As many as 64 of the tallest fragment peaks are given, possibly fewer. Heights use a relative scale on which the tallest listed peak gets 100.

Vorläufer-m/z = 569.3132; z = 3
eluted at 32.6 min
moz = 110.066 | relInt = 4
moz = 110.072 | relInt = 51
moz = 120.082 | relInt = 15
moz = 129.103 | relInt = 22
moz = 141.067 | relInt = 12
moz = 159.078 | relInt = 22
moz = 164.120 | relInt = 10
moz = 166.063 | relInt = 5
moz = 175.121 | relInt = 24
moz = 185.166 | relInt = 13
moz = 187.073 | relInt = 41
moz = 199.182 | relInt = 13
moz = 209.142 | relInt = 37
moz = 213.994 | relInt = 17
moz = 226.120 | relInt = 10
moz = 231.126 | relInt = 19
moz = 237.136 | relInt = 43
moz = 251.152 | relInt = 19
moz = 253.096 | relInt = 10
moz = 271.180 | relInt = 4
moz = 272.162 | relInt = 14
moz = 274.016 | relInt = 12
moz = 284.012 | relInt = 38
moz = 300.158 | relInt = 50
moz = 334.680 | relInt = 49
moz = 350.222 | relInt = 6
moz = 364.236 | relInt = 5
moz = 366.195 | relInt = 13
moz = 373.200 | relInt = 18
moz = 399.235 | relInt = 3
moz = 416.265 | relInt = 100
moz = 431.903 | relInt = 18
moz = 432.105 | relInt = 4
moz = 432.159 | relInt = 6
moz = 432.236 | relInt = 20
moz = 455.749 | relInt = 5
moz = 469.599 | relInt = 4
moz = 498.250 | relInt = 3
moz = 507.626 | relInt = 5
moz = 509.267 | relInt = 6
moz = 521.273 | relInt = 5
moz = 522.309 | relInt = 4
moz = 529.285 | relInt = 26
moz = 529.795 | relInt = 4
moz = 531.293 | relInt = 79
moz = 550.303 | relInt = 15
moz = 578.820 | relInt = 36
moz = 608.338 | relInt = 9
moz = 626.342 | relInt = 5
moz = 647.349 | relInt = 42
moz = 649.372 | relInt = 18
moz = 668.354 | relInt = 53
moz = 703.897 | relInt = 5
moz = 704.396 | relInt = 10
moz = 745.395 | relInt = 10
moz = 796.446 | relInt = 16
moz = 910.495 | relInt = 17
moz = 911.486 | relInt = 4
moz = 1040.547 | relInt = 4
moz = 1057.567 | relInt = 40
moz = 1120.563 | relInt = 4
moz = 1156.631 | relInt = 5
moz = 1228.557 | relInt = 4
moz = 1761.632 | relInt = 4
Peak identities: 416.265 -> y4; 531.293 -> y5; 668.354 -> y6; 110.072 -> imm. H; 300.158 -> b3; 334.680 -> y6++; 237.136 -> int(HV); 647.349 -> y11++; 187.073 -> b2; 1057.567 -> y9; 209.142 -> int(HV-CO); 578.820 -> y10++; 529.285 -> y9++; 175.121 -> y1; 159.078 -> a2; 251.152 -> int(IH); 649.372 -> b6; 910.495 -> b8; 796.446 -> b7; 550.303 -> b5; 120.082 -> imm. F; 272.162 -> a3; 253.096 -> int(HD); 350.222 -> int(IHV); 455.749 -> b8++; 364.236 -> int(LIH); 1156.631 -> y10; 703.897 -> y12++; 271.180 -> y2-NH3; 469.599 -> y12+++; 522.309 -> a5; 498.250 -> int(HVFN); 399.235 -> y4-NH3
Best candidate: GELIHVFNKHDGALR - 0.99
PTMs: none
Elemental formula: C76H120N24O21
Explained intensity: 72%
Cleavages seen: 11 of 14
Protein's organism: Homo sapiens
Measured neutral mass: 1704.918 Da

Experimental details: Sampled organism(s): Homo sapiens. The peptides come from proteins digested with trypsin. Fragmentation by HCD.